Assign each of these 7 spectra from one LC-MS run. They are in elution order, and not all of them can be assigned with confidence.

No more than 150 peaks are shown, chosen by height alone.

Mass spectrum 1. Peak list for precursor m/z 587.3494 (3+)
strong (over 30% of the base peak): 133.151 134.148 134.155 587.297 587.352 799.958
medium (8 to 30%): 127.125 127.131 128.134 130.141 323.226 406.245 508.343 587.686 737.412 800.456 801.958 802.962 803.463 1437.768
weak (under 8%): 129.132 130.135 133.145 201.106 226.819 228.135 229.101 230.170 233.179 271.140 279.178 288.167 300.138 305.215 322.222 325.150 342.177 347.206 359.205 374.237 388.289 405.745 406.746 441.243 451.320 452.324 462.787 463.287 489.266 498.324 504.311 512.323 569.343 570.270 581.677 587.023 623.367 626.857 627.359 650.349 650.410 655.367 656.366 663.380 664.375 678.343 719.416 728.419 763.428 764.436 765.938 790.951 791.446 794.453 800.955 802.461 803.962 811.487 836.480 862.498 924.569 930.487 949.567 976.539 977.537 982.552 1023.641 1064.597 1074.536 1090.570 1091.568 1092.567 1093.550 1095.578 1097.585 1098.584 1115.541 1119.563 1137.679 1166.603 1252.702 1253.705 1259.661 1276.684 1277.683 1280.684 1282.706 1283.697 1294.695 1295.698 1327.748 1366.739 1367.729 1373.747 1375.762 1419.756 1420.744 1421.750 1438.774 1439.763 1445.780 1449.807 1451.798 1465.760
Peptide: (tmtpro)-FVNILM(ox)VDGK(tmtpro)
Probability: 75%
Not ruled out: none
Fragment annotation:
127.125,tag reporter
127.131,tag reporter
128.134,tag reporter
129.132,tag reporter
130.135,tag reporter
130.141,tag reporter
133.145,tag reporter
133.151,tag reporter
134.148,tag reporter
134.155,tag reporter
305.215,cleaved tag
451.320,y1
452.324,y1 isotope
508.343,y2
581.677,parent-NH3 3+
587.352,parent 3+
587.686,parent 3+ isotope
623.367,y3
982.552,y6
1137.679,b7
1252.702,b8
1253.705,b8 isotope

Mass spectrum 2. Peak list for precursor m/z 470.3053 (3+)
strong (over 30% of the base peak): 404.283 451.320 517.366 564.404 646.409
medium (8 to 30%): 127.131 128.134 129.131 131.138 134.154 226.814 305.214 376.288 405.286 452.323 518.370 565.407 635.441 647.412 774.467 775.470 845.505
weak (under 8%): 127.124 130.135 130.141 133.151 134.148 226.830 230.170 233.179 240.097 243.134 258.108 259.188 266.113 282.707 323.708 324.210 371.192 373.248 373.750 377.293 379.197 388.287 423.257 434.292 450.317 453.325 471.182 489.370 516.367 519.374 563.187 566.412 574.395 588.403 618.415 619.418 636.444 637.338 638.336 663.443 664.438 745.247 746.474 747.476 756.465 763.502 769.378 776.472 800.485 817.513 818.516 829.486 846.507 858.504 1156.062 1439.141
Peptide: (tmtpro)-VIEQAIK(tmtpro)
Probability: 75%
Not ruled out: (tmtpro)-VIEQALK(tmtpro), 20%
I/L variants: identical fragment masses.
Fragment annotation (best match):
127.124,tag reporter
127.131,tag reporter
128.134,tag reporter
129.131,tag reporter
130.135,tag reporter
130.141,tag reporter
131.138,tag reporter
133.151,tag reporter
134.148,tag reporter
134.154,tag reporter
240.097,internal EQ-H2O
243.134,internal IE
258.108,internal EQ
282.707,y2 2+
305.214,cleaved tag
371.192,internal IEQ
376.288,a1
377.293,a1 isotope
404.283,b1
405.286,b1 isotope
434.292,y1-NH3
451.320,y1
452.323,y1 isotope
453.325,y1 2nd isotope
489.370,a2
517.366,b2
518.370,b2 isotope
519.374,b2 2nd isotope
564.404,y2
565.407,y2 isotope
566.412,y2 2nd isotope
618.415,a3
619.418,a3 isotope
635.441,y3
636.444,y3 isotope
646.409,b3
647.412,b3 isotope
746.474,y4-NH3
747.476,y4-NH3 isotope
763.502,y4
774.467,b4
775.470,b4 isotope
776.472,b4 2nd isotope
817.513,a5
818.516,a5 isotope
845.505,b5
846.507,b5 isotope

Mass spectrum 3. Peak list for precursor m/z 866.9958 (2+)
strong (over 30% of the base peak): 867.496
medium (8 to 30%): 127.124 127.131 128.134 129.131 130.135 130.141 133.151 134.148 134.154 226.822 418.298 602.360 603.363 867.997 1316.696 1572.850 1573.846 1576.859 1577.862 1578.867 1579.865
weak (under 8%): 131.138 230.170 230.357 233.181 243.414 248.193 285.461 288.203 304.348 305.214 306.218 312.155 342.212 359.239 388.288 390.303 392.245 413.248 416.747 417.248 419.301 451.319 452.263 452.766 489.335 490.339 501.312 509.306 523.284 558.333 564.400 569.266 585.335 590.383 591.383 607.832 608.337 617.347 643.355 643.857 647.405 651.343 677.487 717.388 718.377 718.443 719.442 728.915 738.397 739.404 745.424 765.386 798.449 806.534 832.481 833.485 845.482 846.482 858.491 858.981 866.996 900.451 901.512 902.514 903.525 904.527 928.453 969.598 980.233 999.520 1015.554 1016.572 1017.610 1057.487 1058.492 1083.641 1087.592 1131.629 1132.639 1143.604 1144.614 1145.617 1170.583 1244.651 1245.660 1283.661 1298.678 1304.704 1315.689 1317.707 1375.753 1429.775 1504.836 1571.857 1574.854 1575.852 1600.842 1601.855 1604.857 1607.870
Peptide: (tmtpro)-LATGANALDTAAAIR
Probability: 99%
Not ruled out: none
PTMs: a TMTpro tag on the N-terminus
Mass error: -1.9 ppm
Fragment annotation:
127.124,tag reporter
127.131,tag reporter
128.134,tag reporter
129.131,tag reporter
130.135,tag reporter
130.141,tag reporter
131.138,tag reporter
133.151,tag reporter
134.148,tag reporter
134.154,tag reporter
288.203,y2
305.214,cleaved tag
306.218,cleaved tag isotope
342.212,y3-NH3
359.239,y3
390.303,a1
413.248,y4-NH3
418.298,b1
419.301,b1 isotope
489.335,b2
490.339,b2 isotope
501.312,y5
585.335,y6-NH3
590.383,b3
591.383,b3 isotope
602.360,y6
603.363,y6 isotope
647.405,b4
717.388,y7
718.443,b5
719.442,b5 isotope
832.481,b6
833.485,b6 isotope
858.491,parent-NH3 2+
866.996,parent 2+
901.512,y9
903.525,b7
904.527,b7 isotope
1015.554,y10
1131.629,b9
1143.604,y12
1244.651,y13
1298.678,y14-NH3
1315.689,y14

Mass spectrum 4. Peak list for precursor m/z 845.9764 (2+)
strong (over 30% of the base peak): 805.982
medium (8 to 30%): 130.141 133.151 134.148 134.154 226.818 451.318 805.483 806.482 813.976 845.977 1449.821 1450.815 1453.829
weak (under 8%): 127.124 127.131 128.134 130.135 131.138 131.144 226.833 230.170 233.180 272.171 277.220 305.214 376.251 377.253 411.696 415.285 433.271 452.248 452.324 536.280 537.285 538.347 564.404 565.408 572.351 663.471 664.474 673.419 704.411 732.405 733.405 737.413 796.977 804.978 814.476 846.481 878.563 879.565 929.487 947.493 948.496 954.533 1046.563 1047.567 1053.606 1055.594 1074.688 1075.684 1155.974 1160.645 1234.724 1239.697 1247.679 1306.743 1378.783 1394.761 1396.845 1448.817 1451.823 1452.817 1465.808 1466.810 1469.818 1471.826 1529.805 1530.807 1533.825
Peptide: (tmtpro)-M(ox)SVVPVADVLQGR
Probability: 90%
Not ruled out: none
PTMs: a TMTpro tag on the N-terminus and oxidation on M1
Mass error: -1.5 ppm
Fragment annotation:
127.124,tag reporter
127.131,tag reporter
128.134,tag reporter
130.135,tag reporter
130.141,tag reporter
131.138,tag reporter
131.144,tag reporter
133.151,tag reporter
134.148,tag reporter
134.154,tag reporter
305.214,cleaved tag
452.248,b1
572.351,y5
673.419,b4-CH4SO
737.413,b4
813.976,parent-CH4SO 2+
814.476,parent-CH4SO 2+ isotope
845.977,parent 2+
846.481,parent 2+ isotope
954.533,y9
1053.606,y10
1239.697,y12

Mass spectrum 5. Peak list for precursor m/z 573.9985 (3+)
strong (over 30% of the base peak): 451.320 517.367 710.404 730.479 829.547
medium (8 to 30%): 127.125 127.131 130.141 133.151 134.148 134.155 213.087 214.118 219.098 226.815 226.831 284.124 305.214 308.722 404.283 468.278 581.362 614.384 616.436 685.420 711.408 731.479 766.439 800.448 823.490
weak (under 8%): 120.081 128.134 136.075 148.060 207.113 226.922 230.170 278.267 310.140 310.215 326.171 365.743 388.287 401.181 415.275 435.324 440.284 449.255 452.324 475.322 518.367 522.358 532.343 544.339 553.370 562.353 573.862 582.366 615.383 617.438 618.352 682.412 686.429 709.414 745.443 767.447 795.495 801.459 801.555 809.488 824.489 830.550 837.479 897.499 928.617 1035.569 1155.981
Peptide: (tmtpro)-YIELPDAYK(tmtpro)
Probability: 99%
Not ruled out: none
PTMs: a TMTpro tag on the N-terminus and a TMTpro tag on K9
Mass error: -0.2 ppm
Fragment annotation:
127.125,tag reporter
127.131,tag reporter
128.134,tag reporter
130.141,tag reporter
133.151,tag reporter
134.148,tag reporter
134.155,tag reporter
136.075,imm(Y)
284.124,internal PDA
305.214,cleaved tag
326.171,internal LPD
440.284,a1
449.255,y5 2+
451.320,y1
452.324,y1 isotope
468.278,b1
553.370,a2
581.362,b2
582.366,b2 isotope
614.384,y2
615.383,y2 isotope
618.352,y8-NH3 2+
682.412,a3
685.420,y3
686.429,y3 isotope
710.404,b3
711.408,b3 isotope
795.495,a4
800.448,y4
823.490,b4
824.489,b4 isotope
897.499,y5
1035.569,b6

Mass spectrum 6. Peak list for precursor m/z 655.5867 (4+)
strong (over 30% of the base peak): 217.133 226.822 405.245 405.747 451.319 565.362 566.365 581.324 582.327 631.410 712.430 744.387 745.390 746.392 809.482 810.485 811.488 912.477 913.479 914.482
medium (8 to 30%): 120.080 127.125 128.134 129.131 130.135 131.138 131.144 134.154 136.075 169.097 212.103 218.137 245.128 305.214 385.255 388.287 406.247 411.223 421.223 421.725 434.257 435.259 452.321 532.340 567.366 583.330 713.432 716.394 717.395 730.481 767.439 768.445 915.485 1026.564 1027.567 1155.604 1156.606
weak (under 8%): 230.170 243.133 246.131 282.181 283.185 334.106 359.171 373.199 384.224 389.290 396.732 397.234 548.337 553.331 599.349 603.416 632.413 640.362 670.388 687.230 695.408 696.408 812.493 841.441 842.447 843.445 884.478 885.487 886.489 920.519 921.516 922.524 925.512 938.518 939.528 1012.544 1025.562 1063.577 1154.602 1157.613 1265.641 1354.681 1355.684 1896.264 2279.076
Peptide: (tmtpro)-VQVVMSDMAPNMSGTPAVDIPR
Probability: 90%
Not ruled out: none
PTMs: a TMTpro tag on the N-terminus
Mass error: -0.5 ppm
Fragment annotation:
127.125,tag reporter
128.134,tag reporter
129.131,tag reporter
130.135,tag reporter
131.138,tag reporter
131.144,tag reporter
134.154,tag reporter
305.214,cleaved tag
384.224,y7 2+
385.255,y3
532.340,b2
599.349,y5
603.416,a3
631.410,b3
632.413,b3 isotope
670.388,y6
730.481,b4
767.439,y7
768.445,y7 isotope
925.512,y9
1012.544,y10
1063.577,b7
1265.641,b9
1354.681,y13
1355.684,y13 isotope
Probably co-isolated: (tmtpro)-EFYPALEPFNK(tmtpro) (3+), giving y1 451.319, y2 565.362, b2 581.324, y3 712.430, b3 744.387, y4 809.482, b4 841.441, b5 912.477, b6 1025.562, b7 1154.602

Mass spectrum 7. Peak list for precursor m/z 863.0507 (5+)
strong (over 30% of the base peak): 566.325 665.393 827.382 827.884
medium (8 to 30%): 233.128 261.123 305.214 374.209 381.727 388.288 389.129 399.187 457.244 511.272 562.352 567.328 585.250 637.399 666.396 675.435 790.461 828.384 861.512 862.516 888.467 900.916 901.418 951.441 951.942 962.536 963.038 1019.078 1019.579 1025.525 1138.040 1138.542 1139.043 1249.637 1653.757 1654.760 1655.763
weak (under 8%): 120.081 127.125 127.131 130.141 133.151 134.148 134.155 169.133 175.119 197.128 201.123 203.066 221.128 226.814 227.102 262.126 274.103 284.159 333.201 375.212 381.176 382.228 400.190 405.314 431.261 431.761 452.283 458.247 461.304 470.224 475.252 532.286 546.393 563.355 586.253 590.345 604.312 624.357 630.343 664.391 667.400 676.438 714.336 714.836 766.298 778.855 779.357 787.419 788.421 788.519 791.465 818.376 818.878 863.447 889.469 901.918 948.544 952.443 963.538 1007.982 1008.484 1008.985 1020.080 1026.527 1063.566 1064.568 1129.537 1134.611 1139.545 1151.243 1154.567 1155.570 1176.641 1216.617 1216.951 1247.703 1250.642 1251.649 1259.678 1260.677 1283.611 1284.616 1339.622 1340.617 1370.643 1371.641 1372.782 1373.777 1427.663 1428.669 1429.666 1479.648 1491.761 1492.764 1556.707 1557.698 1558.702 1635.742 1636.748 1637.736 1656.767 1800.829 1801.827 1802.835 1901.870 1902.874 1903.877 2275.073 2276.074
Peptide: (tmtpro)-FNVPVSDADIEK(tmtpro)LPYITFPEGSEEHTYLHAQR
Probability: 99%
Not ruled out: none
PTMs: a TMTpro tag on the N-terminus and a TMTpro tag on K12
Mass error: +0.6 ppm
Fragment annotation:
120.081,imm(F)
127.125,tag reporter
127.131,tag reporter
130.141,tag reporter
133.151,tag reporter
134.148,tag reporter
134.155,tag reporter
169.133,internal VP-CO
175.119,y1
197.128,internal VP
203.066,internal SD
227.102,internal PE
233.128,internal PY-CO
261.123,internal PY
262.126,internal PY isotope
274.103,internal SDA
284.159,internal PVS
305.214,cleaved tag
374.209,internal LPY
375.212,internal LPY isotope
389.129,internal SDAD
399.187,internal PVSD
400.190,internal PVSD isotope
452.283,b1
470.224,internal PVSDA
475.252,internal PYIT
511.272,y4
546.393,internal K(tmtpro)L
562.352,internal EK(tmtpro)
563.355,internal EK(tmtpro) isotope
566.325,b2
567.328,b2 isotope
585.250,internal PVSDAD
586.253,internal PVSDAD isotope
624.357,y5
637.399,a3
665.393,b3
666.396,b3 isotope
667.400,b3 2nd isotope
675.435,internal IEK(tmtpro)
676.438,internal IEK(tmtpro) isotope
714.336,y12 2+
714.836,y12 2+ isotope
778.855,y13 2+
779.357,y13 2+ isotope
787.419,y6
788.421,y6 isotope
788.519,internal IEK(tmtpro)L
790.461,internal DIEK(tmtpro)
791.465,internal DIEK(tmtpro) isotope
818.376,y14-H2O 2+
818.878,y14-H2O 2+ isotope
827.382,y14 2+
827.884,y14 2+ isotope
828.384,y14 2+ 2nd isotope
888.467,y7
889.469,y7 isotope
900.916,y15 2+
901.418,y15 2+ isotope
901.918,y15 2+ 2nd isotope
948.544,b6
951.441,y16 2+
951.942,y16 2+ isotope
952.443,y16 2+ 2nd isotope
962.536,b12 2+
963.038,b12 2+ isotope
963.538,b12 2+ 2nd isotope
1007.982,y17 2+
1008.484,y17 2+ isotope
1008.985,y17 2+ 2nd isotope
1019.078,b13 2+
1019.579,b13 2+ isotope
1020.080,b13 2+ 2nd isotope
1025.525,y8
1026.527,y8 isotope
1063.566,b7
1064.568,b7 isotope
1129.537,y19-NH3 2+
1134.611,b8
1138.040,y19 2+
1138.542,y19 2+ isotope
1139.043,y19 2+ 2nd isotope
1139.545,y19 2+ 3rd isotope
1154.567,y9
1155.570,y9 isotope
1249.637,b9
1250.642,b9 isotope
1251.649,b9 2nd isotope
1283.611,y10
1284.616,y10 isotope
1370.643,y11
1371.641,y11 isotope
1427.663,y12
1428.669,y12 isotope
1429.666,y12 2nd isotope
1491.761,b11
1492.764,b11 isotope
1556.707,y13
1557.698,y13 isotope
1558.702,y13 2nd isotope
1635.742,y14-H2O
1636.748,y14-H2O isotope
1653.757,y14
1654.760,y14 isotope
1655.763,y14 2nd isotope
1656.767,y14 3rd isotope
1800.829,y15
1801.827,y15 isotope
1802.835,y15 2nd isotope
1901.870,y16
1902.874,y16 isotope
1903.877,y16 2nd isotope
2275.073,y19
2276.074,y19 isotope

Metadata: Protease used: trypsin. Spectra from Orbitrap Fusion Lumos.